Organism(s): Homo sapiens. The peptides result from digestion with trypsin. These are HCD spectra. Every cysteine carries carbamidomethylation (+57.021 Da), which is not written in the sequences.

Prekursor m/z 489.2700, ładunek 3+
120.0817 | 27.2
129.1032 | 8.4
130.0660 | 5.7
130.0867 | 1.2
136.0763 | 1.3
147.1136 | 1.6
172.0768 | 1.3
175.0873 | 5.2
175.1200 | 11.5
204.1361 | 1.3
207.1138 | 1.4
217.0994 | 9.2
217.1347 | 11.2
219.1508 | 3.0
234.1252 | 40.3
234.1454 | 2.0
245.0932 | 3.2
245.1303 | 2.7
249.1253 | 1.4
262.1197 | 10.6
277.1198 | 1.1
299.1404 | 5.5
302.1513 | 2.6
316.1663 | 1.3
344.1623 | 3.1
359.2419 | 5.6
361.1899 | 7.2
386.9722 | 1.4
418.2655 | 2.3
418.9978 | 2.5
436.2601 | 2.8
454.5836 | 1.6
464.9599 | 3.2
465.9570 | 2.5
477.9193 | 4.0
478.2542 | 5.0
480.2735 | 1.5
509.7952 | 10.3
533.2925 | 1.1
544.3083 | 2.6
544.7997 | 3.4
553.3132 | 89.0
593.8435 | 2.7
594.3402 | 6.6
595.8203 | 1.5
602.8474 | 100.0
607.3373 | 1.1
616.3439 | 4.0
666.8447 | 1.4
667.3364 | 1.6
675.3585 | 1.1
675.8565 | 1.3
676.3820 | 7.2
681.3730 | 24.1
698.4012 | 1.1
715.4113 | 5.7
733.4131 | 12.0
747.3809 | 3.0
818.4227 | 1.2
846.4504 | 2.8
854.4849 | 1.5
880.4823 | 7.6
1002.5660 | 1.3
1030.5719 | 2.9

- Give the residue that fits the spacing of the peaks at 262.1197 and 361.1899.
  The residue matching the gap of 99.0702 is valine (V), residue mass 99.0684.

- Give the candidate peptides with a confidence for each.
  * NFVSFRVQEALR	confident

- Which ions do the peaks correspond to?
  F immonium at 120.0817, y1 at 175.1200, a2 at 234.1252, b2-NH3 at 245.0932, b2 at 262.1197, b3-NH3 at 344.1623, y3 at 359.2419, b3 at 361.1899, y7²⁺ at 436.2601, y8²⁺ at 509.7952, y9-H2O²⁺ at 544.3083, y9-NH3²⁺ at 544.7997, y9²⁺ at 553.3132, y10-H2O²⁺ at 593.8435, y10²⁺ at 602.8474, y5 at 616.3439, y11²⁺ at 676.3820, y6 at 715.4113, y7-NH3 at 854.4849

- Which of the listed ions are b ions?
  b2 and b3.